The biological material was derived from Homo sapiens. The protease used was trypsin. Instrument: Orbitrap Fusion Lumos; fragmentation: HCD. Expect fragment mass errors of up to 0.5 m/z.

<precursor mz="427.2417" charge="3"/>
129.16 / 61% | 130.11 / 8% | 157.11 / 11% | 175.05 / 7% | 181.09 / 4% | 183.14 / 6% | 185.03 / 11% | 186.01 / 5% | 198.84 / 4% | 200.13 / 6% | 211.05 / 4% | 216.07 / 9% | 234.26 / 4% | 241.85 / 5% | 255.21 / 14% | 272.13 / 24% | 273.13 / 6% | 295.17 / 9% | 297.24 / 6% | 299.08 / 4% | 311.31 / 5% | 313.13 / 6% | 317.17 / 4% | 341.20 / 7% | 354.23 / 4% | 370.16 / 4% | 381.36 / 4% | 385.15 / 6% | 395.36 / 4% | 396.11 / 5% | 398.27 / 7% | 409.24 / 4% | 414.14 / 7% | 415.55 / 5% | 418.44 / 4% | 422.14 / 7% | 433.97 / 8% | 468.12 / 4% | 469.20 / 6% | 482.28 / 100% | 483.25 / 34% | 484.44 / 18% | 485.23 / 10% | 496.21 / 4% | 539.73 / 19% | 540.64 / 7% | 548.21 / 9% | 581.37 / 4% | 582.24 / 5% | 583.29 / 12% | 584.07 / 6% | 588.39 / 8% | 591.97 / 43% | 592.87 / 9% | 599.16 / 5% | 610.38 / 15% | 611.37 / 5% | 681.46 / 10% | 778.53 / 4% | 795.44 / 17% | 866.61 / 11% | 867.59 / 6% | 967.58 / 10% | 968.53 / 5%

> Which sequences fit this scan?
1) PSQTANAKPIPR - 99%

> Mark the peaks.
482.28 = y4; 591.97 = y11^2; 483.25 = y4 M+1; 272.13 = y2; 795.44 = y7; 610.38 = y5; 255.21 = y2-NH3; 583.29 = y11-NH3^2 or y11-H2O^2; 866.61 = y8; 157.11 = a2 or y1-H2O; 185.03 = b2; 967.58 = y9; 681.46 = y6; 548.21 = y10^2; 295.17 = b3-H2O; 433.97 = y8^2; 414.14 = b4; 175.05 = y1; 398.27 = y7^2; 341.20 = y6^2; 867.59 = y8 M+1; 385.15 = y3; 313.13 = b3; 582.24 = b6-NH3; 611.37 = y5 M+1; 968.53 = y9 M+1; 599.16 = b6

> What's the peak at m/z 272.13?
Identity of m/z 272.13: y2 - the last 2 residues (PR), charge 1+.